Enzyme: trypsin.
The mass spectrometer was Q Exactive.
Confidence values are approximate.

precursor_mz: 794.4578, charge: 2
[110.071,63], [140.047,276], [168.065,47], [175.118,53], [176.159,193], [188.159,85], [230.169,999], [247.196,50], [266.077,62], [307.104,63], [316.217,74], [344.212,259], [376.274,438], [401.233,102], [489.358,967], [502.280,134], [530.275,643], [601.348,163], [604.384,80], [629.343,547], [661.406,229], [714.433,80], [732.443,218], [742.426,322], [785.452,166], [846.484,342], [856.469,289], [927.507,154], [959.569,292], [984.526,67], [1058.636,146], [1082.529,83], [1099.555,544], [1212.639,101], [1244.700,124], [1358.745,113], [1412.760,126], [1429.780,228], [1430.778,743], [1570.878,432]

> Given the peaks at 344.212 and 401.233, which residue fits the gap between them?
Gap of 57.021 observed, consistent with residue mass 57.021 for glycine (G).

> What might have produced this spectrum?
[+229.1629]-NGEVINAGDLK[+229.1629] (confident)

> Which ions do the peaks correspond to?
{"230.169": "cleaved tag", "316.217": "a1", "344.212": "b1", "376.274": "y1", "401.233": "b2", "489.358": "y2", "502.280": "a3", "530.275": "b3", "601.348": "a4", "604.384": "y3", "629.343": "b4", "661.406": "y4", "714.433": "y5-18", "732.443": "y5", "742.426": "b5", "785.452": "parent-18^2", "846.484": "y6", "856.469": "b6", "927.507": "b7", "959.569": "y7", "984.526": "b8", "1058.636": "y8", "1082.529": "b9-17", "1099.555": "b9", "1212.639": "b10", "1244.700": "y10"}